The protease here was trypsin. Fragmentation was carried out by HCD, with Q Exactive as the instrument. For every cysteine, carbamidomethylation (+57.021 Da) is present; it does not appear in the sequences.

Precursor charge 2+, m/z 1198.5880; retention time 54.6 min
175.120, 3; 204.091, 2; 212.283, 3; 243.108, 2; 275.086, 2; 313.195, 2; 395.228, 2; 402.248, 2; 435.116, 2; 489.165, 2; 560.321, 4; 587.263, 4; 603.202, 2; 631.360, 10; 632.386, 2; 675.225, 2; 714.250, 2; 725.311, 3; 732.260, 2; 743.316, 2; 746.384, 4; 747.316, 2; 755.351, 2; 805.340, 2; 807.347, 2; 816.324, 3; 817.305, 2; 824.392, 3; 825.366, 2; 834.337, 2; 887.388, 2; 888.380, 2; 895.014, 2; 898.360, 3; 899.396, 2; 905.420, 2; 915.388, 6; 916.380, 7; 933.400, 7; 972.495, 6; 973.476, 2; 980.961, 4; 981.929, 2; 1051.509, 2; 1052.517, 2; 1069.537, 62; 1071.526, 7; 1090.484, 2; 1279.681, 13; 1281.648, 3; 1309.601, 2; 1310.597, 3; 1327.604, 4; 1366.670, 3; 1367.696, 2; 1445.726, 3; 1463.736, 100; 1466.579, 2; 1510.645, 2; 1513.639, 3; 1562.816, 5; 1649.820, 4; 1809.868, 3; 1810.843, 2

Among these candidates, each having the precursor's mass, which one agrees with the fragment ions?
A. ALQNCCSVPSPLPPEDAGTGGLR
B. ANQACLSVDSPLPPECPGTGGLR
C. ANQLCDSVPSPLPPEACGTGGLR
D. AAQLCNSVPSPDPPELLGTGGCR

The answer is ALQNCCSVPSPLPPEDAGTGGLR, option A.

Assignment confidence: confident
Assigned peaks: 175.12 = y1+; 402.25 = y4+; 435.12 = NCC internal; 560.32 = y6+; 587.26 = b5+; 631.36 = y7+; 746.38 = y8+; 816.32 = b7-H2O+; 817.31 = b7-NH3+; 834.34 = b7+; 915.39 = b8-H2O+; 916.38 = b8-NH3+; 933.40 = b8+; 972.50 = y10+; 1051.51 = y11-H2O+; 1052.52 = y11-NH3+; 1069.54 = y11+; 1279.68 = y13+; 1309.60 = b12-H2O+; 1310.60 = b12-NH3+; 1327.60 = b12+; 1366.67 = y14+; 1445.73 = y15-H2O+; 1463.74 = y15+; 1562.82 = y16+; 1649.82 = y17+; 1809.87 = y18+